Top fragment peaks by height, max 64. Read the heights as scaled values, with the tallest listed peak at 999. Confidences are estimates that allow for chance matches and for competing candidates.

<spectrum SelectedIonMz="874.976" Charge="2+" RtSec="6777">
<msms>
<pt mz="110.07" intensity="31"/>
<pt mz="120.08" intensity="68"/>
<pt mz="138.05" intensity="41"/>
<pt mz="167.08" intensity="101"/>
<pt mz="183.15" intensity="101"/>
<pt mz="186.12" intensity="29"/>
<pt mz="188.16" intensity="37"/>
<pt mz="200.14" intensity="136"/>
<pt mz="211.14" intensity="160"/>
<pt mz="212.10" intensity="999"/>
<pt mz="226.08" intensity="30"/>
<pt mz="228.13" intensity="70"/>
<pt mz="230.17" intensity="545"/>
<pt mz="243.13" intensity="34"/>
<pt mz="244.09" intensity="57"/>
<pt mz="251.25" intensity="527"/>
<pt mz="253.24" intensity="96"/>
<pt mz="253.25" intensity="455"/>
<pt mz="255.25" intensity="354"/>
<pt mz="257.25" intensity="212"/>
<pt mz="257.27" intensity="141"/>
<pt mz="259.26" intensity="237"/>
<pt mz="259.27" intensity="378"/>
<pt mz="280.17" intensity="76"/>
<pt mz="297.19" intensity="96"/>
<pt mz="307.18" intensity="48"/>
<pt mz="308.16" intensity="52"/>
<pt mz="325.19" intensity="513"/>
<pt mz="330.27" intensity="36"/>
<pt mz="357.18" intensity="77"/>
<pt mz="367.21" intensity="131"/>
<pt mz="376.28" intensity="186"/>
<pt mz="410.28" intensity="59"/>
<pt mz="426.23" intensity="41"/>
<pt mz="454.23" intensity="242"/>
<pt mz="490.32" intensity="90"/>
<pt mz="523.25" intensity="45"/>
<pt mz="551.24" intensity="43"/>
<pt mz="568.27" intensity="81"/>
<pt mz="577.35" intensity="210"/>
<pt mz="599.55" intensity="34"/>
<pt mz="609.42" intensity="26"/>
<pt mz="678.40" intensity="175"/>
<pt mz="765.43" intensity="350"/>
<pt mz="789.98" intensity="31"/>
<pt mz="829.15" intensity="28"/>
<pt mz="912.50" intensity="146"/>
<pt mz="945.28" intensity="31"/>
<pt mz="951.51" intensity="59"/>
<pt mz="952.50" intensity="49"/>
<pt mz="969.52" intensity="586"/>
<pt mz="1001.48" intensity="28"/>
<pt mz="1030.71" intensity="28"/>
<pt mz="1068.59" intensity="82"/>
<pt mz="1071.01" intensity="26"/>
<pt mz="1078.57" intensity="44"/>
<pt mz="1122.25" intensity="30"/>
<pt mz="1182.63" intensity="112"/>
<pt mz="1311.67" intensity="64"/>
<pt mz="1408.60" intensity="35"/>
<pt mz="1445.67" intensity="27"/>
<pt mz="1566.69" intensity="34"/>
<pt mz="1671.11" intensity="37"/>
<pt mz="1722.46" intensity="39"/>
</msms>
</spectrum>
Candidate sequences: {"IPNIENVGFSTSNK(+229.16)": "99%"}
Modifications: a TMT 6/10/11-plex tag on K14
Share of listed intensity explained: 46%
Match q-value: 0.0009
From protein: VWFD domain-containing protein (MGAL_10B075027, A0A8B6DL53)
Protein's organism: Mytilus galloprovincialis
Observed mass: 1747.937 Da
Residues the ladder does not order: I1-P2
Peak identities: immonium F at 120.08 | a2 at 183.15 | b2 at 211.14 | tag ion at 230.17 | a3 at 297.19 | b3-H2O at 307.18 | b3-NH3 at 308.16 | b3 at 325.19 | int NIE at 357.18 | y1 at 376.28 | int PNIE at 454.23 | y2 at 490.32 | int PNIEN at 568.27 | y3 at 577.35 | y4 at 678.40 | y5 at 765.43 | y6 at 912.50 | y7-H2O at 951.51 | y7-NH3 at 952.50 | y7 at 969.52 | y8 at 1068.59 | y9 at 1182.63 | y10 at 1311.67

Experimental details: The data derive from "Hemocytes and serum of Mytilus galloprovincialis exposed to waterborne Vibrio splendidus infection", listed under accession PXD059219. Source organism: Mytilus galloprovincialis. The proteins were cleaved with trypsin. Acquisition instrument: LTQ Orbitrap Elite.